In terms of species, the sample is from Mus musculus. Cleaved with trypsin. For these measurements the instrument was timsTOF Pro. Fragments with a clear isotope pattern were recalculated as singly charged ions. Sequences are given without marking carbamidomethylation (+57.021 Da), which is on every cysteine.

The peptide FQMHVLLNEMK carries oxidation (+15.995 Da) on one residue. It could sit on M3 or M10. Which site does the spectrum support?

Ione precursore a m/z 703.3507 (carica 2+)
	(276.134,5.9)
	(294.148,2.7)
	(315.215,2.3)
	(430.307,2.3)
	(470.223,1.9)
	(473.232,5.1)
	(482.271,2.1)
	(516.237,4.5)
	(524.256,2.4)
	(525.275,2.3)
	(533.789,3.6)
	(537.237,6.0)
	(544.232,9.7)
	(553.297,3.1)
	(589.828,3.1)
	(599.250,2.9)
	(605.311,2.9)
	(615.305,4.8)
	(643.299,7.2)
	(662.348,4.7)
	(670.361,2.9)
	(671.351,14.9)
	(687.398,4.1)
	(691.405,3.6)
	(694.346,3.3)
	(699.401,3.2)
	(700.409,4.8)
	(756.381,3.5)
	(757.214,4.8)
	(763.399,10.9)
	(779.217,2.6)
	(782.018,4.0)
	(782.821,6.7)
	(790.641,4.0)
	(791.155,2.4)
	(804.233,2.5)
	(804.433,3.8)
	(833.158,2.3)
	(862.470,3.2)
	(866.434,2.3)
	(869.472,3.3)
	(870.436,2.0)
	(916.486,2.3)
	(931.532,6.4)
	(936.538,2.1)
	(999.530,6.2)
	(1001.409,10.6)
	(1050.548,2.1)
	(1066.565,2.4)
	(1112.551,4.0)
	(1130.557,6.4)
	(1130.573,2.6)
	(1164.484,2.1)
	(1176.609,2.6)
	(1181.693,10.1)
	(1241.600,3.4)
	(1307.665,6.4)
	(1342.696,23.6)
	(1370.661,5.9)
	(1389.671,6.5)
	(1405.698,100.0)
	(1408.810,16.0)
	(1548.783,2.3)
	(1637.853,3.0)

Supporting ion data: b4 at 544.232, b5 at 643.299 and y6 at 763.399. Fit: M10, not M3. The location is M10: FQMHVLLNEM(+15.99)K.

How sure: high, 99%
Peak identities: parent (1405.698) | parent-CH4SO^2 (671.351) | y6 (763.399) | b4 (544.232) | b5 (643.299) | y8 (999.530) | y4 (537.237) | b2 (276.134) | y4-CH4SO (473.232) | a5 (615.305) | a4 (516.237) | b9 (1112.551) | b6 (756.381) | b7 (869.472) | parent-H2O^2 (694.346) | y6-CH4SO (699.401) | y7 (862.470) | y2 (294.148) | y9 (1130.573) | y9-CH4SO (1066.565)